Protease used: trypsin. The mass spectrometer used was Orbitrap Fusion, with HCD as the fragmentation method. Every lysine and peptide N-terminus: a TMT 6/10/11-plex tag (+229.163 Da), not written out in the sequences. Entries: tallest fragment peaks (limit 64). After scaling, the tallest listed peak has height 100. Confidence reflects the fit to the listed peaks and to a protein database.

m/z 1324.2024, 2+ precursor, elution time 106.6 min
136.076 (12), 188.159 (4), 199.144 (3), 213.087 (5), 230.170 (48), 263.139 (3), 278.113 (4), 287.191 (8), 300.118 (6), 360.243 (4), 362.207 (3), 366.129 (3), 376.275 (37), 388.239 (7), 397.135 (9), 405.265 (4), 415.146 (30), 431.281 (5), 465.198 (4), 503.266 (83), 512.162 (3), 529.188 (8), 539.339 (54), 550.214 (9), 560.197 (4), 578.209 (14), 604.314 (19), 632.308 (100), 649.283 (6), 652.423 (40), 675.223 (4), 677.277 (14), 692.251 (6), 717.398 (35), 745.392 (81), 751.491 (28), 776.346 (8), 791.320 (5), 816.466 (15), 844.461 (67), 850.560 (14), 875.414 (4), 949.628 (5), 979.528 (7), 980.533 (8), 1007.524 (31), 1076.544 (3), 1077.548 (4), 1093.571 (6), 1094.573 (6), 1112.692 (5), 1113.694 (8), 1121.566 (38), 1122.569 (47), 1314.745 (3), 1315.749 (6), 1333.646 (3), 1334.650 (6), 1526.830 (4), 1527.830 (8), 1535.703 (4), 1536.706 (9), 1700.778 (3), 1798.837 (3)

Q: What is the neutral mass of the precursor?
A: (m/z − 1.00728) × 2 = 2646.390 Da.

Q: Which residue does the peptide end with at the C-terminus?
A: Lysine, K.

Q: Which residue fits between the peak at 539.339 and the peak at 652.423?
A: The separation is 113.084, consistent with leucine or isoleucine (L/I) at residue mass 113.084.

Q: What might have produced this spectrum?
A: GTDEIVYNPDSDYVVVIYK (99%)

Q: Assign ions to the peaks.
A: y1 at 376.28, y2 at 539.34, y3 at 652.42, y4 at 751.49, y5 at 850.56, y6 at 949.63, y7 at 1112.69, y9 at 1314.75, y11 at 1526.83, b1 at 287.19, b2 at 388.24, b3 at 503.27, b4 at 632.31, b5 at 745.39, b6 at 844.46, b7 at 1007.52, b8 at 1121.57, b10 at 1333.65, b12 at 1535.70, a2 at 360.24, a4 at 604.31, a5 at 717.40, a6 at 816.47, a7 at 979.53, a8 at 1093.57, internal VV at 199.14, internal PD at 213.09, internal VY at 263.14, internal YN at 278.11, internal PDS at 300.12, internal YVV at 362.21, internal SDY at 366.13, internal PDSD at 415.15, internal SDYV at 465.20, internal PDSDY at 578.21, internal PDSDYV at 677.28, imm(Y) at 136.08, intact tag at 230.17, a7 iso1 at 980.53, a8 iso1 at 1094.57, b8 iso1 at 1122.57, y11 iso1 at 1527.83